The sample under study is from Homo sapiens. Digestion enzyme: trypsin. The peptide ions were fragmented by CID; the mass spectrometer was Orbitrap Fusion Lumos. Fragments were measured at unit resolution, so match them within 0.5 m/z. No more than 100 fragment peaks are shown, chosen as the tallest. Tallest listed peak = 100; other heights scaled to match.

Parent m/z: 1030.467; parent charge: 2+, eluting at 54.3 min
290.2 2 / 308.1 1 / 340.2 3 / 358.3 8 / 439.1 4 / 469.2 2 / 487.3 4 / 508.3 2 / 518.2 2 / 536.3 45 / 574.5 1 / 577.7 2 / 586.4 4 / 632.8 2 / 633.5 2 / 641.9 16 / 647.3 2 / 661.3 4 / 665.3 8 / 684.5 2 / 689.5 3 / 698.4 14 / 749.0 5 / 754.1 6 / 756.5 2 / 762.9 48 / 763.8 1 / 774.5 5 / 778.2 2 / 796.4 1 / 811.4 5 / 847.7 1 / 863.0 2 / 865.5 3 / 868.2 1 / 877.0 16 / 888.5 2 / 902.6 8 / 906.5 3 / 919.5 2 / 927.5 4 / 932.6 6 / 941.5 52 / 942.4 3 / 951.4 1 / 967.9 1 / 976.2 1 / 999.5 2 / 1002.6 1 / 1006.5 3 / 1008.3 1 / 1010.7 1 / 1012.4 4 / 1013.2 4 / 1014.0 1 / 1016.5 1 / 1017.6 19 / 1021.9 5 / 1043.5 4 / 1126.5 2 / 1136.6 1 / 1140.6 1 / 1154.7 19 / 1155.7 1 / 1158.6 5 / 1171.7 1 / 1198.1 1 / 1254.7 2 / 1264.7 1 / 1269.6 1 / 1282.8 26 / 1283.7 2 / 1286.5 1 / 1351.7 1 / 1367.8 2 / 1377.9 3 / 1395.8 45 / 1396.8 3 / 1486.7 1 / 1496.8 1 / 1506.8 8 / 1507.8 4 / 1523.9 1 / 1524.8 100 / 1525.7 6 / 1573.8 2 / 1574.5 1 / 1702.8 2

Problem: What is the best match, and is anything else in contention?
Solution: (tmt)-QESSLQDHQIEPMEC(cam)
How sure: 99%

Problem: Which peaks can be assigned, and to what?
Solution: 1524.8 is b11 | 941.5 is b14^2 | 762.9 is b11^2 | 536.3 is y4 | 1395.8 is b10 | 1282.8 is b9 | 1017.6 is b7 | 1154.7 is b8 | 641.9 is b9^2 | 877.0 is b13^2 | 698.4 is b10^2 | 902.6 is b6 | 1506.8 is b11-H2O | 665.3 is y5 | 358.3 is b1 | 1525.7 is b11 isotope | 774.5 is b5 | 1158.6 is y9 | 811.4 is b12^2 | 1043.5 is y8 | 487.3 is b2 | 661.3 is b4 | 439.1 is y3 | 906.5 is y7 | 1377.9 is b10-H2O | 1396.8 is b10 isotope | 290.2 is y2-H2O | 633.5 is a4 | 1367.8 is a10 | 1702.8 is y14 | 1254.7 is a9 | 647.3 is y5-H2O | 888.5 is y7-H2O | 1283.7 is b9 isotope | 1155.7 is b8 isotope

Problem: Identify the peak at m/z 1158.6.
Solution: Peak at m/z 1158.6, assigned y9: the last 9 residues (DHQIEPMEC), charge 1+.